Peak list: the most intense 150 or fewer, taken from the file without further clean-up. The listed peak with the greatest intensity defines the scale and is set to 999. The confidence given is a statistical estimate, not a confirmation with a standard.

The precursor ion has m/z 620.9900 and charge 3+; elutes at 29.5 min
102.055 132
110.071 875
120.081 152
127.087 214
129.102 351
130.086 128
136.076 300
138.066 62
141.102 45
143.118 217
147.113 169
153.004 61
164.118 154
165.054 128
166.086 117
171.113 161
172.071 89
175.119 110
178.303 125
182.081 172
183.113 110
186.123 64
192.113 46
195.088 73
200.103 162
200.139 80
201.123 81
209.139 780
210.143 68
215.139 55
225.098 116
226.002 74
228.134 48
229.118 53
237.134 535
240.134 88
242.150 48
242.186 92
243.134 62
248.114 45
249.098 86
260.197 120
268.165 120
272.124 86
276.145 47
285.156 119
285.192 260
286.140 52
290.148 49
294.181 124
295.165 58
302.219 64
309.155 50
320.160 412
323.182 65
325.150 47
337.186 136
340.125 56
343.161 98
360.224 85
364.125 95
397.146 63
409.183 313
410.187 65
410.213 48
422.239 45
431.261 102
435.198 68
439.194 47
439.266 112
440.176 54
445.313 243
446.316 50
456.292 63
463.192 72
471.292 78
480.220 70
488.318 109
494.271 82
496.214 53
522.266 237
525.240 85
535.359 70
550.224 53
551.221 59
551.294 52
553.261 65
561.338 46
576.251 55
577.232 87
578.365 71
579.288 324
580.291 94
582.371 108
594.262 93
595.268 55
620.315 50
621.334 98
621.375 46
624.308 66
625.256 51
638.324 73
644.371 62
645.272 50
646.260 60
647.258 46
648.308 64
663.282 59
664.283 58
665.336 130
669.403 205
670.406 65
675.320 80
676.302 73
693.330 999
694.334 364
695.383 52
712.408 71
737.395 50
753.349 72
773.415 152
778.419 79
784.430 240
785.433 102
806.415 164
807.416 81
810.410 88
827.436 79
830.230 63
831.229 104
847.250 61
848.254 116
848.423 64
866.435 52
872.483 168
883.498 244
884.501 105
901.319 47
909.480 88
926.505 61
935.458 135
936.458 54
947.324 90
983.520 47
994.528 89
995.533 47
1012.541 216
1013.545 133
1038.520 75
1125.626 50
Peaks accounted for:
* 147.113 = y1
* 260.197 = y2
* 488.318 = y4
* 712.408 = y6
* 827.436 = y7
* 926.505 = y8
* 237.134 = b2
* 409.183 = b4
* 522.266 = b5
* 579.288 = b6
* 290.148 = b6(2+)
* 693.330 = b7
* 806.415 = b8
* 935.458 = b9
* 129.102 = y1-18
* 130.086 = y1-17
* 242.186 = y2-18
* 471.292 = y4-17
* 695.383 = y6-17
* 810.410 = y7-17
* 909.480 = y8-17
* 1038.520 = y9-17
* 276.145 = b3-18
* 675.320 = b7-18
* 676.302 = b7-17
* 209.139 = a2
* 494.271 = a5
* 551.294 = a6
* 665.336 = a7
* 778.419 = a8
* 272.124 = internal-VGD
* 285.156 = internal-LGN
* 286.140 = internal-GDL
* 340.125 = internal-DSH
* 343.161 = internal-GDLG
* 397.146 = internal-DSHG
* 439.194 = internal-VDSH
* 102.055 = imm E
* 110.071 = imm H
* 210.143 = a2+i
* 410.187 = b4+i
* 580.291 = b6+i
* 694.334 = b7+i
* 807.416 = b8+i
* 936.458 = b9+i
Candidates, best first: {"HVGDLGNIEVDSHGK(carb)LK": "less likely, 25%"}
Measured neutral mass: 1859.948 Da

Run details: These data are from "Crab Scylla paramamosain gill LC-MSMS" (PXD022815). Sample species: Scylla paramamosain. Digestion: trypsin. The mass spectrometer used was Orbitrap Fusion Lumos, with HCD as the fragmentation method.